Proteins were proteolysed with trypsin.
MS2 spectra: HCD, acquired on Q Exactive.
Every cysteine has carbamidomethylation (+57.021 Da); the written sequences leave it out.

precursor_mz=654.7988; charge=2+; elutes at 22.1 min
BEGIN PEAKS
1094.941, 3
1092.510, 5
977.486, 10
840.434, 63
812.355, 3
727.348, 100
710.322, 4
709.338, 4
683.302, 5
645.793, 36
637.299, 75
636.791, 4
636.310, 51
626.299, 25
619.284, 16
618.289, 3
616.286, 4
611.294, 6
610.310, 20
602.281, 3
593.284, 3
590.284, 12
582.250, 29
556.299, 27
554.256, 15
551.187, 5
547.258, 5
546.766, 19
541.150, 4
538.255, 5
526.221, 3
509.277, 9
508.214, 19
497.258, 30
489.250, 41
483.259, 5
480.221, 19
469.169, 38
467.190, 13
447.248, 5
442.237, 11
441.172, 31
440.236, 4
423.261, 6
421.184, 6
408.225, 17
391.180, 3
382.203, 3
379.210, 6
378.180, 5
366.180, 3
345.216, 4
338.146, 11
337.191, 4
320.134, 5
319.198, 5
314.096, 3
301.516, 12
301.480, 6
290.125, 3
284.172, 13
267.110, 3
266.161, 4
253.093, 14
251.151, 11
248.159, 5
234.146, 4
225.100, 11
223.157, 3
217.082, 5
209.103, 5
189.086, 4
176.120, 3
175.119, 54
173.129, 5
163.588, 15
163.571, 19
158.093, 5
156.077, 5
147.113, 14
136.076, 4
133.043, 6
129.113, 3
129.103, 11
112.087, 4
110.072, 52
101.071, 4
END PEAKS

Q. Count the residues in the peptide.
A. The peptide is 11 residues long.

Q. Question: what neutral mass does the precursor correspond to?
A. Subtract 1.00728 from the m/z and multiply the result by 2: 1307.583 Da.

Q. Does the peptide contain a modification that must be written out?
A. No, none.

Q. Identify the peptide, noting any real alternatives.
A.
* SEDHLTEGHQR | 0.99

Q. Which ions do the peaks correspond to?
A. 101.071 -> imm(Q); 110.072 -> imm(H); 112.087 -> imm(R-NH3); 129.113 -> imm(R); 158.093 -> y1-NH3; 175.119 -> y1; 189.086 -> a2; 217.082 -> b2; 223.157 -> HL-CO internal; 225.100 -> DH-CO internal; 251.151 -> HL internal; 253.093 -> DH internal; 314.096 -> b3-H2O; 366.180 -> DHL internal; 440.236 -> y3; 441.172 -> a4; 469.169 -> b4; 489.250 -> y8^2; 497.258 -> y4; 538.255 -> y9-NH3^2; 546.766 -> y9^2; 554.256 -> a5; 582.250 -> b5; 602.281 -> y10-H2O^2; 611.294 -> y10^2; 626.299 -> y5; 645.793 -> prec-H2O^2; 683.302 -> b6; 709.338 -> y6-H2O; 710.322 -> y6-NH3; 727.348 -> y6; 812.355 -> b7; 840.434 -> y7; 977.486 -> y8; 1092.510 -> y9

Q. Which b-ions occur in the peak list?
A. b2, b4, b5, b6 and b7.

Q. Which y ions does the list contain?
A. y1, y3, y4, y5, y6, y7, y8, y9 and y10.

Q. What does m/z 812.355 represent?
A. That's b7 at m/z 812.355, in other words the first 7 residues (SEDHLTE), charge 1+.